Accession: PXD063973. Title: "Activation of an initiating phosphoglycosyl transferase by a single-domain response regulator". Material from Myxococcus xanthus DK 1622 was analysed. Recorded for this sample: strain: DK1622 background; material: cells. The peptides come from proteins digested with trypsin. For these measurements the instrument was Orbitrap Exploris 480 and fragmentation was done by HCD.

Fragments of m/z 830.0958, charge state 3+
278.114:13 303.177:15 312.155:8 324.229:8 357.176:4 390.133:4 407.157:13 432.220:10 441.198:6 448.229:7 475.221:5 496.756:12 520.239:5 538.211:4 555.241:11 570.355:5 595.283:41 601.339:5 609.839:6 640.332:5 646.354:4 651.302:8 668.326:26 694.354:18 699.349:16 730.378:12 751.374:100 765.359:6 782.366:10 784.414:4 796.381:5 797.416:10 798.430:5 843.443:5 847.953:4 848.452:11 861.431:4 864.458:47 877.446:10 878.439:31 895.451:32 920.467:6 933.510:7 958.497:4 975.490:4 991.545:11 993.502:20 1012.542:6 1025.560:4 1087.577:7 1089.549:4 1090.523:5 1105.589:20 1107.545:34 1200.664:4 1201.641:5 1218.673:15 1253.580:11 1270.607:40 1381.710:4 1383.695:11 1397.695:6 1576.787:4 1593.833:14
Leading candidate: QVPVDENLPLIYNELGVYEGAR [99%]
Mods: none
Chemical formula: C112H174N28O36
Calculated mass: 2487.2646 Da
Error: +0.4 ppm
Intensity explained: 75%
Bond coverage: 13 of 21
Protein's organism: Myxococcus xanthus
Order not fixed by the main ion series: Q1-E6, P9-L10, G20-R22
Explained peaks:
- 751.374: y7
- 864.458: y8
- 595.283: y5
- 1270.607: y11
- 1107.545: y10
- 895.451: b8
- 668.326: b6
- 1105.589: b10
- 993.502: y9
- 694.354: y6
- 1218.673: b11
- 303.177: y3
- 1593.833: y14
- 407.157: internal YNE
- 278.114: internal YN
- 730.378: internal PLIYNE
- 1383.695: y12
- 555.241: internal PVDEN
- 1253.580: y11-NH3
- 432.220: y4
- 782.366: b7
- 797.416: y14++
- 877.446: b8-H2O
- 312.155: internal PVD
- 651.302: b6-NH3
- 324.229: internal LPL
- 1087.577: b10-H2O
- 441.198: internal PVDE
- 1201.641: b11-NH3
- 601.339: internal PLIYN
- 640.332: a6
- 1090.523: y10-NH3
- 520.239: internal IYNE
- 357.176: internal ENL
- 1200.664: b11-H2O